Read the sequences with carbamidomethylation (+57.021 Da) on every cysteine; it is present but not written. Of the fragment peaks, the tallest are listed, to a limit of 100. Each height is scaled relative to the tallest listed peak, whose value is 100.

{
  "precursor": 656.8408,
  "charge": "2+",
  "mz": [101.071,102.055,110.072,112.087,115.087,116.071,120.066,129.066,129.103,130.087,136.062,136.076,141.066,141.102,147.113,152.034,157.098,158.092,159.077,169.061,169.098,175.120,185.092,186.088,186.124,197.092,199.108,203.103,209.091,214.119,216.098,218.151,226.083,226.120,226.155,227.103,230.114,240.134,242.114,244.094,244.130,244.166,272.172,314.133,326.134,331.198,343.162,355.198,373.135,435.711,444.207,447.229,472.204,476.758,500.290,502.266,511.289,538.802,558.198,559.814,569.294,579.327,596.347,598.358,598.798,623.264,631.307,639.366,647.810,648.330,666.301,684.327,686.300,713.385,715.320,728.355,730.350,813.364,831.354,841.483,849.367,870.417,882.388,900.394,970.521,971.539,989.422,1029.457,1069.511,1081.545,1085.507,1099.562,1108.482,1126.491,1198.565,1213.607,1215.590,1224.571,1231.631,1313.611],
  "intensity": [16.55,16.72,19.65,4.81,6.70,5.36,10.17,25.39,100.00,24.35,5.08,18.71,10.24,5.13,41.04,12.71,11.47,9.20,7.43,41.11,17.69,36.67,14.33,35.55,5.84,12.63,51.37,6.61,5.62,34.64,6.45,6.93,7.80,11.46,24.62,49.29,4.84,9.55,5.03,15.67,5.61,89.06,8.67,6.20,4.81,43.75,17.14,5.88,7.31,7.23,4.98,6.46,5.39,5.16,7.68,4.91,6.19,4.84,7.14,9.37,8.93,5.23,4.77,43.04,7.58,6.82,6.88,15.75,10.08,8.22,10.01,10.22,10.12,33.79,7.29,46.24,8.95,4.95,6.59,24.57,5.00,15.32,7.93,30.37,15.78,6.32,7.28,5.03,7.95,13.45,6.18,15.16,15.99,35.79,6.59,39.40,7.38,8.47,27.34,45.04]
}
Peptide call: VNEEKDGPISPK [99%]
Modifications: none | Bonds covered: 9 of 11 | From protein: PH-interacting protein (PHIP, Q8WWQ0) | Protein positions: 902-913 | Organism: Homo sapiens | Order not shown by the fragments: G7-I9
Peak assignments: 102.055 [Imm-E]; 129.103 [y1-H2O]; 130.087 [y1-NH3]; 147.113 [y1]; 186.124 [a2]; 197.092 [b2-NH3]; 214.119 [b2]; 226.155 [y2-H2O]; 244.166 [y2]; 326.134 [b3-NH3]; 331.198 [y3]; 343.162 [b3]; 355.198 [internal GPIS]; 373.135 [internal NEE]; 444.207 [a4]; 472.204 [b4]; 476.758 [y9-H2O^2]; 598.358 [y6]; 598.798 [y11-NH3^2]; 648.330 [p-NH3^2]; 713.385 [y7]; 715.320 [b6]; 841.483 [y8]; 970.521 [y9]; 1069.511 [b10]; 1081.545 [y10-H2O]; 1099.562 [y10]; 1213.607 [y11]

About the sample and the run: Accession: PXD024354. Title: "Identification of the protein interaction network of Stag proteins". Species of origin: Homo sapiens. Recorded for this sample: strain: HCT116 RAD21-mAID-mClover OsTIR1; material: chromatin-bound protein immunoprecipitate. Enzyme used for proteolysis: trypsin. Note that the instrument was Q Exactive. Fragment peaks have been charge-reduced to 1+ wherever their charge could be determined.